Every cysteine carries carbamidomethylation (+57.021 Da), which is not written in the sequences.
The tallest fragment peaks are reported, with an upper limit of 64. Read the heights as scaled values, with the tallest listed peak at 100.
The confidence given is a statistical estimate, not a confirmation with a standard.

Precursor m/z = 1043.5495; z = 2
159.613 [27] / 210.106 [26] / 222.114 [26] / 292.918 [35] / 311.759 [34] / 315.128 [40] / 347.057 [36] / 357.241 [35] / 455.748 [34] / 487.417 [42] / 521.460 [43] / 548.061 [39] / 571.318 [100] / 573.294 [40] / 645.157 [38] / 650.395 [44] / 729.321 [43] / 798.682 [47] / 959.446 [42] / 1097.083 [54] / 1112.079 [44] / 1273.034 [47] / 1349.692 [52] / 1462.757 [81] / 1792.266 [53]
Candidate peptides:
1) GAADPVLLQTQVQEGFGSLR: 0.60
Precursor neutral mass: 2085.084 Da
Annotation: 1349.692 (y12) | 1462.757 (y13 +L) | 315.128 (b4)

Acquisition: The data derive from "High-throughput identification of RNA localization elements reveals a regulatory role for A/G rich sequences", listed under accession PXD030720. Sample origin: Mus musculus. The protease used was trypsin. Acquired on Q Exactive HF. Processing: isotope clusters collapsed and converted to charge 1; other peaks left as measured.